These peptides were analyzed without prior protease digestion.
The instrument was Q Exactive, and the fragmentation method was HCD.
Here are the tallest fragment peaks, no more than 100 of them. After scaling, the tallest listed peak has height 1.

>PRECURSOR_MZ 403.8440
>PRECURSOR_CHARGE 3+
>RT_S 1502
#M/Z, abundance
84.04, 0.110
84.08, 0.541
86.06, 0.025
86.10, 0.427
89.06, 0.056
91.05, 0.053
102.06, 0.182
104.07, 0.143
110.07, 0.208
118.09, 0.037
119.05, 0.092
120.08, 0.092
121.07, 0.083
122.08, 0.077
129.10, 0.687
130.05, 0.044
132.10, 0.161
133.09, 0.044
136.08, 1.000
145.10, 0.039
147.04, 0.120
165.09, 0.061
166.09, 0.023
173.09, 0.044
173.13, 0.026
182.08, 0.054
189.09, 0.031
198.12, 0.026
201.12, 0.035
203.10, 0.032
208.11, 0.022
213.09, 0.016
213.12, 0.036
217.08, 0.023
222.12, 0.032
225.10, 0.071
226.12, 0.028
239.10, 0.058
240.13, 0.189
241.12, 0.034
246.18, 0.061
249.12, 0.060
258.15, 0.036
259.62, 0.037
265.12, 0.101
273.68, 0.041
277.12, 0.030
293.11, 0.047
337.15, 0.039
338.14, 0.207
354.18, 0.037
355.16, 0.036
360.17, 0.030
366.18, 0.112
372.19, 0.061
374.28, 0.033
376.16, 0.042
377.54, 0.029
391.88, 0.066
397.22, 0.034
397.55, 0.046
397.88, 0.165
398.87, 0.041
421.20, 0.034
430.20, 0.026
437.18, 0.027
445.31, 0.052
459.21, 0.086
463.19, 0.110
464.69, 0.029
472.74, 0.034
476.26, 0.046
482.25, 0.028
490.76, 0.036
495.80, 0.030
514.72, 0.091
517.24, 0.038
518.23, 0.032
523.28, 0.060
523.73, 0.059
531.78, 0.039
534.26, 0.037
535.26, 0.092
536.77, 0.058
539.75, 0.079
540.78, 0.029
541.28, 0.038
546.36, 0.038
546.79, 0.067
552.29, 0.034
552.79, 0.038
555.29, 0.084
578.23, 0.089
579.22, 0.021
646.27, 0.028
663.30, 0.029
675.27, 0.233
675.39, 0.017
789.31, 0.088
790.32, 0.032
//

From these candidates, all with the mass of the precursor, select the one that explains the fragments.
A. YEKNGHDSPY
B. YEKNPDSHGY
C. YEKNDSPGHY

Selected: B, YEKNPDSHGY. The b and y ion matches total 9 for A, 13 for B and 10 for C.

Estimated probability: 99%
Identified fragments: {"84.04": "Imm-E-18", "84.08": "Imm-K-17", "102.06": "Imm-E", "110.07": "Imm-H", "136.08": "Imm-Y", "182.08": "y1", "239.10": "y2", "259.62": "b4-17^2+", "265.12": "a2", "293.11": "b2", "338.14": "y6^2+", "354.18": "internal EKN-18", "372.19": "internal EKN", "376.16": "y3", "437.18": "internal PDSH", "459.21": "y8^2+", "463.19": "y4", "514.72": "b9^2+", "517.24": "b4-18", "518.23": "b4-17", "523.73": "y9^2+", "535.26": "b4", "578.23": "y5", "675.27": "y6", "789.31": "y7"}
Probable co-eluting peptide: KEFEETAKKV/3 at m/z 403.56, with y1 118.09, y2 246.18, b2 258.15, y3 374.28, y4 445.31, y5 546.36, b5 663.30